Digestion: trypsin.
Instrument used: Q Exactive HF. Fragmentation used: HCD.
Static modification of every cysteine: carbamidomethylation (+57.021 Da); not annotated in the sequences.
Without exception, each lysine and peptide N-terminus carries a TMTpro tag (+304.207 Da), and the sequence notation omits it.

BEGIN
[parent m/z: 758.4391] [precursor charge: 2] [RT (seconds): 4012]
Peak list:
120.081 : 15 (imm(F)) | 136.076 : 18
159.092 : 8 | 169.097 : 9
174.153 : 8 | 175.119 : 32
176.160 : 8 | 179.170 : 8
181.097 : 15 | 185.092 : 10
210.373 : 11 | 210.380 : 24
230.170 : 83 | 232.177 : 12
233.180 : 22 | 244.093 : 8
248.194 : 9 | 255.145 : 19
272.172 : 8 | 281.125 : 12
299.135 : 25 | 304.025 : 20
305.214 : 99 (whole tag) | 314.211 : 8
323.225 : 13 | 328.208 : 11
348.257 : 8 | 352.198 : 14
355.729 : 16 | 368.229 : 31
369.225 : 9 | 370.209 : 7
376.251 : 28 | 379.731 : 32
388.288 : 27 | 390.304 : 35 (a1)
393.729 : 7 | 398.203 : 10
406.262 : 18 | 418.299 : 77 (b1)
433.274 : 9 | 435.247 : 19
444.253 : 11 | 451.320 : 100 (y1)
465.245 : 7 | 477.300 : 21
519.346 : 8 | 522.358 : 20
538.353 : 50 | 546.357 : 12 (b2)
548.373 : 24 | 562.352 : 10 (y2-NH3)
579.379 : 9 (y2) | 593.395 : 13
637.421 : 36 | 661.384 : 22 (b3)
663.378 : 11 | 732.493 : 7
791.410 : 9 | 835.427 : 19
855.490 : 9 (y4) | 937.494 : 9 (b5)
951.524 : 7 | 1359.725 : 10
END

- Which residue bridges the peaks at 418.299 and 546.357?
  The step is 128.058; glutamine (Q) has residue mass 128.059 and matches it.

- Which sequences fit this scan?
  LQDFEQK - 98%